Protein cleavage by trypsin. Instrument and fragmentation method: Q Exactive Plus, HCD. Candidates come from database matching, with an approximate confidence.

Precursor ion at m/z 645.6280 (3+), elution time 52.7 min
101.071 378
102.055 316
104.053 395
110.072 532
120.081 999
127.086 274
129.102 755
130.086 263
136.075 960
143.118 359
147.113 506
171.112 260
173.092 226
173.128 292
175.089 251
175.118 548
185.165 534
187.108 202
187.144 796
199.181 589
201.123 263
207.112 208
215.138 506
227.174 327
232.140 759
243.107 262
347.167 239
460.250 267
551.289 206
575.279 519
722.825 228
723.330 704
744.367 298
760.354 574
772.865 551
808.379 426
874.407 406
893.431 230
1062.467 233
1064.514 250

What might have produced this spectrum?
1. AMK[GG]DAIEGMNGQDLDGR 99%

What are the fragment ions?
175.118 = y1, 232.140 = y2, 347.167 = y3, 460.250 = y4, 575.279 = y5, 760.354 = y7, 874.407 = y8, 1062.467 = y10, 744.367 = b6, 175.089 = a2, 101.071 = imm(Q), 102.055 = imm(E), 104.053 = imm(M)

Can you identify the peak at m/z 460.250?
It is y4 at m/z 460.250: the last 4 residues (LDGR), charge 1+.